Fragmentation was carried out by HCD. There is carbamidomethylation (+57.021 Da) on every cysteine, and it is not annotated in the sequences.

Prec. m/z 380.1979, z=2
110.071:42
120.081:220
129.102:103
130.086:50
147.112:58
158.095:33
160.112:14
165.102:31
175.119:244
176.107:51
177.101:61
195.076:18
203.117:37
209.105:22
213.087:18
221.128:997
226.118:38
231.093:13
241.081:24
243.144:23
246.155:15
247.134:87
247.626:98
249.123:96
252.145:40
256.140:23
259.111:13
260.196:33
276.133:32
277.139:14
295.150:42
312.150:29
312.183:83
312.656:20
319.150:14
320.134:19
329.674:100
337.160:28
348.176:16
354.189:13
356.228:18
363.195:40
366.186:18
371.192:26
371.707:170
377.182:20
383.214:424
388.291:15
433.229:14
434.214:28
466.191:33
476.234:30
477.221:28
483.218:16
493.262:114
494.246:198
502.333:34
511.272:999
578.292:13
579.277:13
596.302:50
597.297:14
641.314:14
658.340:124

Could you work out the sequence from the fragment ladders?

The precursor appears at m/z 380.1979 with charge 2+; its neutral mass is 758.381 Da.

y ions: C-terminus first, starting mass water plus a proton (19.018):
y1 175.119: +156.101 = R
y3 383.214: +208.095 = a gap that could be A + H
y4 511.272: +128.058 = Q
y5 658.340: +147.068 = F
From the end of the y ladder to the whole peptide (MH+): 101.05 = T

In the b series, reading runs from the N-terminus and begins at a proton (1.007):
b2 249.123: +248.116 = a gap that could be F + T
b3 377.182: +128.059 = Q
How far from the last b ion to MH+ minus water? 364.20 = residues left unassigned

Together the steps give TFQ(208.095 Da)R, with each open stretch written as its mass.

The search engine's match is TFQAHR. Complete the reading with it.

208.095 Da is AH, whose residues add up to 208.096.
The whole peptide comes to 758.382 Da, against 758.381 measured.

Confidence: 0.98
Fragment ions: y(1) +R = 175.12 | y(3) +AH = 383.21 | y(4) +Q = 511.27 | y(4)(2+) = 256.14 | y(5) +F = 658.34 | y(5)(2+) = 329.67 | b(2) +TF = 249.12 | b(3) +Q = 377.18 | y(1)-17 = 158.10 | y(2)-17 = 295.15 | y(3)-17 = 366.19 | y(4)-18 = 493.26 | y(4)-17 = 494.25 | y(4)-17(2+) = 247.63 | y(5)-17 = 641.31 | a(2) = 221.13 | p-18(2+) = 371.19 | int AH = 209.11 | int FQ = 276.13 | int QAH = 337.16 | immonium H = 110.07 | immonium F = 120.08